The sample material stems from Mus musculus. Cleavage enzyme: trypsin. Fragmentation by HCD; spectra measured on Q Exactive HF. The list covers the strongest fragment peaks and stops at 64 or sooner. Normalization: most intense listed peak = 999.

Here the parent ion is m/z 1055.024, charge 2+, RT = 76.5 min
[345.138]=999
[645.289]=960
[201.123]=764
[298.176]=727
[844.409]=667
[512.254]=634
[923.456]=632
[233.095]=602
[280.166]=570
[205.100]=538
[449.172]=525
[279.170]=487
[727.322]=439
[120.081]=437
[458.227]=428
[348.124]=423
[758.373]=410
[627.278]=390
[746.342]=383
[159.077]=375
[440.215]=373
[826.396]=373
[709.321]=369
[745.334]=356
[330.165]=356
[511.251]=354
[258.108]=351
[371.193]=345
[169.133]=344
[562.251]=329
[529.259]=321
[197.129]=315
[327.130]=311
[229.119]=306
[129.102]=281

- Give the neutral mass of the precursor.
  2108.033 Da; that is (m/z − 1.00728) times 2.

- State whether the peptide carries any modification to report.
  No, none to report.

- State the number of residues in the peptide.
  Residue count: 20.

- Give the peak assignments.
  {"279.170": "y2", "727.322": "y6", "826.396": "y7", "923.456": "y8", "159.077": "b2", "345.138": "b4", "458.227": "b5", "529.259": "b6", "745.334": "b8", "844.409": "b9", "709.321": "y6-H2O", "327.130": "b4-H2O", "440.215": "b5-H2O", "511.251": "b6-H2O", "169.133": "PV-CO internal", "197.129": "PV internal", "201.123": "VT internal", "205.100": "TM-CO internal", "229.119": "DI internal", "233.095": "TM internal", "258.108": "AAD internal", "280.166": "TPV-H2O internal", "298.176": "TPV internal", "330.165": "TDL internal", "348.124": "MTD internal", "371.193": "AADI internal", "449.172": "TMTD internal", "645.289": "PVTMTD internal", "120.081": "F immonium"}

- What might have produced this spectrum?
  SAADIASEVLQTPVTMTDLF
Match confidence: near certain